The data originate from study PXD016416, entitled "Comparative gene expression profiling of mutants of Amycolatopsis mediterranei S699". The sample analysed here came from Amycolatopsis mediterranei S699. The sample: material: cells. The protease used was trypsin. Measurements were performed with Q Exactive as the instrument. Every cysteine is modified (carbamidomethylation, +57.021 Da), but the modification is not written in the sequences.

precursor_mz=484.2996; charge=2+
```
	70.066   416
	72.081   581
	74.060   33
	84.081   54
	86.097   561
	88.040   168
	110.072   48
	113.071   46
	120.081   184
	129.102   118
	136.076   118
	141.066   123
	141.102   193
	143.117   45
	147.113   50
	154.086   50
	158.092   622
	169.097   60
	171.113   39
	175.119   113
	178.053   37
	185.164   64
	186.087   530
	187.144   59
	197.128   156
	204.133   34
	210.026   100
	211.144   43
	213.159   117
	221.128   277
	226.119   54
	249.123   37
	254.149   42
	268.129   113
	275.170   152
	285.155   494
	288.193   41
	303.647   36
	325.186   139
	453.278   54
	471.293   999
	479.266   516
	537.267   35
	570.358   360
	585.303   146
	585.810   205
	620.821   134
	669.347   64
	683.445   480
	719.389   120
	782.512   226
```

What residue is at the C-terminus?
Lysine (K)

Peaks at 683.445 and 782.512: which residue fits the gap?
The difference is 99.067, which corresponds to valine (V), residue mass 99.068.

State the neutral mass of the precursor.
966.585 Da. Working: subtract the proton mass 1.00728 from the m/z, then multiply by 2.

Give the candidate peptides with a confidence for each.
NAVIVPVGAK (confidence 99%)

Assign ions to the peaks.
imm(P) (70.066), imm(V) (72.081), imm(K-NH3) (84.081), imm(L/I) (86.097), y1-H2O (129.102), int AV-CO (143.117), y1 (147.113), a2 (158.092), int AV (171.113), int VI-CO (185.164), b2 (186.087), int VP (197.128), int VI (213.159), int PVG (254.149), b3-NH3 (268.129), y3 (275.170), b3 (285.155), int PVGA (325.186), y5 (471.293), y6 (570.358), y7 (683.445), y8 (782.512)

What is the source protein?
Glutamate dehydrogenase (RAM_35035, A0A9R0UC81), residues 878 to 887.

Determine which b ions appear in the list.
b2 and b3.

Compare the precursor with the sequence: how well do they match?
The m/z should be 484.3004 in theory, so the error is -1.6 ppm.

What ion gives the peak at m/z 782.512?
m/z 782.512 corresponds to y8, i.e. the last 8 residues (VIVPVGAK), charge 1+.